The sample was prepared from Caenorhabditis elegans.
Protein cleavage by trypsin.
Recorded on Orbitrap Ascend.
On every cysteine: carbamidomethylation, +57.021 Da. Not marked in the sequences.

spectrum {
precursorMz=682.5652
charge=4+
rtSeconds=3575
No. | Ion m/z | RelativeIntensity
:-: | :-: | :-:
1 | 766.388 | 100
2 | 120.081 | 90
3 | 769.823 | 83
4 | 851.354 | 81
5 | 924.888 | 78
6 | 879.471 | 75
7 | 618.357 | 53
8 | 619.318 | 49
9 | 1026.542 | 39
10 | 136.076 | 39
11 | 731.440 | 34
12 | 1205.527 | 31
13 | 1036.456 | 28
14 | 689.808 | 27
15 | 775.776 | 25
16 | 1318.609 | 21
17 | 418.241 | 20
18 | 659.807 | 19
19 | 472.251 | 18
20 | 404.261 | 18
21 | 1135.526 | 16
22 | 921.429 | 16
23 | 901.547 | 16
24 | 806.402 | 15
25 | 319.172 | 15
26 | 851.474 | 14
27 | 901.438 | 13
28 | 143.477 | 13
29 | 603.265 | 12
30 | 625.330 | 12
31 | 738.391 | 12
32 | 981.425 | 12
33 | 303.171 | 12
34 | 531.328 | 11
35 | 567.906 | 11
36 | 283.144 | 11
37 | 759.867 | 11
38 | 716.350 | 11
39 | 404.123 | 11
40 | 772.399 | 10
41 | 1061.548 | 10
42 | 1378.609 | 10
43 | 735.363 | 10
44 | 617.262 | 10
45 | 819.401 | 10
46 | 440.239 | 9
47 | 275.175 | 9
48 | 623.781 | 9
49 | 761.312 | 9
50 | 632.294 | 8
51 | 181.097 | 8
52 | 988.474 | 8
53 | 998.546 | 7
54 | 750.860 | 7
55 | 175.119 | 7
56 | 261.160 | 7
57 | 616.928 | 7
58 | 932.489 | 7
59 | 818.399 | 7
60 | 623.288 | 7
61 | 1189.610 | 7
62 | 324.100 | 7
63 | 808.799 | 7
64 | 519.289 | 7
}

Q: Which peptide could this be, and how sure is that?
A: {"RISDFFLFYCDQVDDATDDTRK": 0.99}

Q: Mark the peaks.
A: {"766.388": "b6+", "120.081": "imm. F", "769.823": "y13++", "851.354": "y14++", "924.888": "y15++", "879.471": "b7+", "619.318": "b5+", "1026.542": "b8+", "136.076": "imm. Y", "1036.456": "y9+", "689.808": "y12++", "472.251": "b4+", "404.261": "y3+", "1135.526": "y10+", "921.429": "y8+", "806.402": "y7+", "851.474": "a7+", "738.391": "a6+", "981.425": "y16++", "567.906": "y14+++", "404.123": "int CDQ", "1378.609": "y12+", "735.363": "y6+", "617.262": "y15+++ M+1", "440.239": "b7++", "623.781": "y11-NH3++", "761.312": "y13-NH3++", "632.294": "y11++", "998.546": "a8+", "261.160": "int FL", "616.928": "y15+++", "623.288": "y11-H2O++", "1189.610": "b9+", "324.100": "int YC", "519.289": "y4+"}

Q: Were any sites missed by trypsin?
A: The number of missed sites is 2: after R1 and R21.

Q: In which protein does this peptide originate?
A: Condensin complex subunit 1 (dpy-28, Q9U2M1), residues 983 to 1004.

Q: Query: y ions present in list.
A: y3, y4, y6, y7, y8, y9, y10, y11, y12, y13, y14, y15 and y16.

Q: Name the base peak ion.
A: It is b6+ at m/z 766.388: the first 6 residues (RISDFF), charge 1+.